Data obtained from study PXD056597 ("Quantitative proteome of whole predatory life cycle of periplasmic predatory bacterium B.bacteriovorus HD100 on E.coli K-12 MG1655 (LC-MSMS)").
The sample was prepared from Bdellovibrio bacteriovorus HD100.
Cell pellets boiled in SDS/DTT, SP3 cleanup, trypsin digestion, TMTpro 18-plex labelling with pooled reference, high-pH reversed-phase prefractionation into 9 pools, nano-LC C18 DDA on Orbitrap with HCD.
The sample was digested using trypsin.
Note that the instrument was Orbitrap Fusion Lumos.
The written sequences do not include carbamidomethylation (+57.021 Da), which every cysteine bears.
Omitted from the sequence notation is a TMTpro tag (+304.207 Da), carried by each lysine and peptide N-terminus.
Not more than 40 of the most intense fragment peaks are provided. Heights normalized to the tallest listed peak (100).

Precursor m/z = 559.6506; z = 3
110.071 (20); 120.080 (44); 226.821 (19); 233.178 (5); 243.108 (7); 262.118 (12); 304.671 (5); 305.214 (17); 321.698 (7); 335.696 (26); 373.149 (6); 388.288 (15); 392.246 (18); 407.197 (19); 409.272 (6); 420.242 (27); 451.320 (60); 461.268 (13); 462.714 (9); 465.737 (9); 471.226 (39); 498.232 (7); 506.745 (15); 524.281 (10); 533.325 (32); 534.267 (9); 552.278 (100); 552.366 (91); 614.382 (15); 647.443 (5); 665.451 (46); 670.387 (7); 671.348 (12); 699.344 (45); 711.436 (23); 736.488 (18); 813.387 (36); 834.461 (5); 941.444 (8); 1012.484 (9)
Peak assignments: imm F (120.080); NQ internal (243.108); FN internal (262.118); cleaved tag (305.214); b1 (392.246); y1 (451.320); a2 (524.281); b2-H2O (534.267); b2 (552.278); y2 (552.366); y3-H2O (647.443); y3 (665.451); a3 (671.348); b3 (699.344); y4 (736.488); b4 (813.387); b5 (941.444); b6 (1012.484)
ID: SCFNQALTK (90%)
Modified residues: only the fixed ones
Elemental formula: C61[13C]14H123N15[15N]4O21S
Theoretical neutral mass: 1675.9213 Da
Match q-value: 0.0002
Precursor neutral mass: 1675.930 Da
Residues the ladder does not order: none